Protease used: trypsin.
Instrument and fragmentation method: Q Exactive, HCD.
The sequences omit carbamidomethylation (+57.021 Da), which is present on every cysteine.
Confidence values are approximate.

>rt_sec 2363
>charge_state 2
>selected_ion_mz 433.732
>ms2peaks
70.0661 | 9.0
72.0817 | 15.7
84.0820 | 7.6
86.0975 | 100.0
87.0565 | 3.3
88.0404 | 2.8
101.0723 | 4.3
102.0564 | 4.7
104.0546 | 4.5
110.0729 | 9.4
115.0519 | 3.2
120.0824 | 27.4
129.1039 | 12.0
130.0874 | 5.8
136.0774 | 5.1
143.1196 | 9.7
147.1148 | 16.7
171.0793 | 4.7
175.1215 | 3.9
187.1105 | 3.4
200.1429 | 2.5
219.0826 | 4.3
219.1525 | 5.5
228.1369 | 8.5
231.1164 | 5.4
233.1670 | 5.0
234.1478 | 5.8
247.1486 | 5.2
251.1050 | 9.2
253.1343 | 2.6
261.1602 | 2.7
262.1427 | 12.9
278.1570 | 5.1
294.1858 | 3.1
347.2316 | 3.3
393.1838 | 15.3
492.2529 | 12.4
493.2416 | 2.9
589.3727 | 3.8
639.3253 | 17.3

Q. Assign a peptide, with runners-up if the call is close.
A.
#1 GGLFVMDK - 99%

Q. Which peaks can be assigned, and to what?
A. 86.10 (immonium L/I), 120.08 (immonium F), 639.33 (y5), 147.11 (y1), 72.08 (immonium V), 393.18 (y3), 262.14 (y2), 492.25 (y4), 129.10 (y1-H2O), 228.14 (b3), 84.08 (immonium K-NH3), 130.09 (y1-NH3), 219.15 (FV-CO internal), 247.15 (FV internal), 104.05 (immonium M), 87.06 (a2), 115.05 (b2), 88.04 (immonium D), 200.14 (a3)

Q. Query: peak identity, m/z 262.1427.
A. The ion y2 accounts for m/z 262.1427: the last 2 residues (DK), charge 1+.

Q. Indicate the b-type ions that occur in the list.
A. b2 and b3.

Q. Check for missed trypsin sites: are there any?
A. No missed sites.